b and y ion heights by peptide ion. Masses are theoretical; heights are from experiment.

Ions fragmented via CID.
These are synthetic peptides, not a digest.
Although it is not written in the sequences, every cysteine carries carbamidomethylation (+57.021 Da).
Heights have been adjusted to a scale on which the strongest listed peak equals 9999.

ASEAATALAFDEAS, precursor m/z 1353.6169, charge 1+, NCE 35
602.278:460[b7+] 639.262:230[y6+] 715.362:1723[b8+] 752.346:690[y7+] 786.399:2759[b9+] 823.383:460[y8+] 924.431:690[y9+] 933.468:2988[b10+]
995.468:690[y10+] 1048.495:2759[b11+] 1177.537:5976[b12+] 1195.548:230[y12+] 1248.574:9999[b13+]

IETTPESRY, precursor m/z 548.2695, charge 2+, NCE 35
243.134:4199[b2+] 326.158:1200[y5++] 338.182:100[y2+] 344.182:1400[b3+] 376.682:100[y6++] 425.214:500[y3+] 427.206:4199[y7++] 445.229:2199[b4+]
457.733:1200[b8++] 491.727:1000[y8++] 651.310:9198[y5+] 671.325:200[b6+] 752.357:2500[y6+] 853.405:9999[y7+] 914.458:100[b8+] 982.448:300[y8+]

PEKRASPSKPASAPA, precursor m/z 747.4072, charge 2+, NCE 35
491.277:200[b9++] 513.267:800[y6+] 539.804:200[b10++] 570.312:400[y12++] 575.322:500[b11++] 582.336:300[b5+] 618.838:1100[b12++] 641.362:200[y7+]
654.357:9999[b13++] 669.368:300[b6+] 702.883:800[b14++] 825.446:100[y9+] 912.479:200[y10+] 981.548:2400[b9+] 1139.617:200[y12+] 1149.637:100[b11+]
1307.707:400[b13+]

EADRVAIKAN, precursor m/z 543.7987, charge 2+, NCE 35
204.098:588[y2+] 332.193:1177[y3+] 386.245:1765[y7++] 442.253:588[b8++] 472.215:1177[b4+] 477.772:9999[b9++] 479.277:1765[y9++] 516.314:588[y5+]
642.321:1765[b6+] 755.405:6469[b7+] 883.500:3530[b8+]

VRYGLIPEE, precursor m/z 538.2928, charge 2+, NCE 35
256.177:100[b2+] 277.103:200[y2+] 374.156:8900[y3+] 400.245:200[b7++] 464.766:500[b8++] 487.240:500[y4+] 488.759:200[y8++] 589.346:500[b5+]
702.430:9999[b6+] 799.482:200[b7+] 820.409:200[y7+] 928.525:500[b8+]